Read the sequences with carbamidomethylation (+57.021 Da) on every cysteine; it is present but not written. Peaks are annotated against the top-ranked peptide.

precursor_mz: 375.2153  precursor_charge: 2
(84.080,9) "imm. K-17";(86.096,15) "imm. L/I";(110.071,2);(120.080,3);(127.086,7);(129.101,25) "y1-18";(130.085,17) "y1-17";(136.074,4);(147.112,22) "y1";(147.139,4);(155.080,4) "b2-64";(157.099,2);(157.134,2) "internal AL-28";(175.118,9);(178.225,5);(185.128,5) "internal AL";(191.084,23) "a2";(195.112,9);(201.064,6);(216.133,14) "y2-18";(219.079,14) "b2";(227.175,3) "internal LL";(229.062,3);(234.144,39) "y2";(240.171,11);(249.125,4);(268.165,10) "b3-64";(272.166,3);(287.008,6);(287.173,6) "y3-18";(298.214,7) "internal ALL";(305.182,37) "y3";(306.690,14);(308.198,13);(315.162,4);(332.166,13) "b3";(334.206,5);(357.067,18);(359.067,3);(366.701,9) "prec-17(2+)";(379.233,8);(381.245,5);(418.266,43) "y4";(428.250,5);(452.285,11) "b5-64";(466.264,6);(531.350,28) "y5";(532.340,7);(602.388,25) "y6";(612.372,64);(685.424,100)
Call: M(+15.99)ALLASK [99%]
Precursor error: +1.0 ppm | Backbone bonds with an ion: 6 of 6 | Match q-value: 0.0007 | From protein: Gp150, isoform D (Gp150, Q8MLT4) | Precursor neutral mass: 748.416 Da | Order taken from the database: none

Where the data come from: organism=Drosophila melanogaster. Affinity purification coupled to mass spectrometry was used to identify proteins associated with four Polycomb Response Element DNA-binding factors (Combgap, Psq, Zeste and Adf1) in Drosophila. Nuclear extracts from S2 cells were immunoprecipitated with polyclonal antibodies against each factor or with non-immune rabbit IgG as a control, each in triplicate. Digestion: trypsin. Mass spectrometer: Orbitrap Fusion Lumos.